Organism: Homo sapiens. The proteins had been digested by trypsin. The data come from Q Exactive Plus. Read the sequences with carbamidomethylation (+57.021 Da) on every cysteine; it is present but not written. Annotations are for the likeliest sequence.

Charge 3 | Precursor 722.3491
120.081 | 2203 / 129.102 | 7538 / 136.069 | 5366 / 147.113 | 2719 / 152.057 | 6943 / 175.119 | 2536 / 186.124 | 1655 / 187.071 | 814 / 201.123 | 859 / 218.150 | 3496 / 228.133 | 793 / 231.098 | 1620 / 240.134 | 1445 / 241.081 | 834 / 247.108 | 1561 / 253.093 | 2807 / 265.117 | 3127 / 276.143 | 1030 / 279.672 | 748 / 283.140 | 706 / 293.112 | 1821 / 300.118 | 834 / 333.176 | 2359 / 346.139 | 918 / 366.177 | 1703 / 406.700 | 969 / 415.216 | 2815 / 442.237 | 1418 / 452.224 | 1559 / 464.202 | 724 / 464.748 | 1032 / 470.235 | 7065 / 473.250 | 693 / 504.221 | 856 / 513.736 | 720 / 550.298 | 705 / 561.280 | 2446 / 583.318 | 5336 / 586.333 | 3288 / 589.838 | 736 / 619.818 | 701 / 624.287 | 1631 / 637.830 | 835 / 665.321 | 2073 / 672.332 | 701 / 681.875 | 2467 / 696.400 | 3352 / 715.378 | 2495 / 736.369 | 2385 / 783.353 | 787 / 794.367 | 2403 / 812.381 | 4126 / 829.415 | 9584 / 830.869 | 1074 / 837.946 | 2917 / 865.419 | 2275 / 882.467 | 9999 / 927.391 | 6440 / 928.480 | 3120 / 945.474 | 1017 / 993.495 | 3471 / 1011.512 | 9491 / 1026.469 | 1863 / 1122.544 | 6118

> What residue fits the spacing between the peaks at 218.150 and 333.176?
The step is 115.026; aspartate (D) has residue mass 115.027 and matches it.

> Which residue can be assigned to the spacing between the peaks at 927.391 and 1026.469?
The residue matching the gap of 99.078 is valine (V), residue mass 99.068.

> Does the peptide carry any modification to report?
Yes - phosphorylation on S4.

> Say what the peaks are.
120.08 -> b2-H2O 2+, 129.10 -> y1-H2O, 147.11 -> y1, 187.07 -> internal-EG, 201.12 -> y2-NH3, 218.15 -> y2, 228.13 -> internal-VQ, 240.13 -> b2-NH3, 253.09 -> internal-HD, 333.18 -> y3, 366.18 -> internal-LHD, 415.22 -> b7-H3PO4 2+, 452.22 -> y4-H2O, 464.20 -> b7 2+, 464.75 -> b8-H3PO4 2+, 470.24 -> y4, 473.25 -> b4-H3PO4, 513.74 -> b8 2+, 561.28 -> y10-H2O 2+, 583.32 -> y5, 586.33 -> b5-H3PO4, 619.82 -> y11 2+, 696.40 -> y6, 715.38 -> b6-H3PO4, 783.35 -> b13-NH3 2+, 829.42 -> b7-H3PO4, 882.47 -> y8, 927.39 -> b7, 928.48 -> b8-H3PO4, 993.50 -> y9-H2O, 1011.51 -> y9, 1026.47 -> b8, 1122.54 -> y10-NH3

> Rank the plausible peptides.
KQFS[Phospho]LENVQEGEILHDAK
Reliability: firm
Also possible: none close